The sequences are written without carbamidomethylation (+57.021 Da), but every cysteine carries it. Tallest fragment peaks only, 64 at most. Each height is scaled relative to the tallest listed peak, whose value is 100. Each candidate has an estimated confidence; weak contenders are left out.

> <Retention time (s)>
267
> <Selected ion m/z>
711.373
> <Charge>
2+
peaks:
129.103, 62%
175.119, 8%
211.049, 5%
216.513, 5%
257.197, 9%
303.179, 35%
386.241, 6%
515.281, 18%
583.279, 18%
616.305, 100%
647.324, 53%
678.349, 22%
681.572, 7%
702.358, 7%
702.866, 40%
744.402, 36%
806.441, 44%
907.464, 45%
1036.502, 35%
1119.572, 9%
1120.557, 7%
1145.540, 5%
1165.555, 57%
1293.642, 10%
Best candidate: KKEEYKPSEQR (confidence 99%)
Calculated monoisotopic mass: 1420.7310 Da; Backbone bonds with an ion: 8 of 10; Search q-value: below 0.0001; Protein match: Large ribosomal subunit protein eL6 (A0A7M7QWL5); Position in protein: 218-228; Protein's organism: Nasonia vitripennis; Precursor neutral mass: 1420.731 Da; Stretches of unproven order: P7-E9
Ions assigned:
175.119	y1
257.197	b2
303.179	y2
386.241	b3
515.281	b4
583.279	y9(2+)
616.305	y5
647.324	y10(2+)
678.349	b5
702.358	parent-H2O(2+)
702.866	parent-NH3(2+)
744.402	y6
806.441	b6
907.464	y7
1036.502	y8
1119.572	b9
1165.555	y9
1293.642	y10

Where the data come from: The origin of the sample is Nasonia vitripennis. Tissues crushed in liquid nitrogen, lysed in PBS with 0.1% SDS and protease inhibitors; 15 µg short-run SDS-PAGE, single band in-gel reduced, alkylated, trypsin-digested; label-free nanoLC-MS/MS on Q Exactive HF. Proteins were digested with trypsin. Acquired on Q Exactive HF.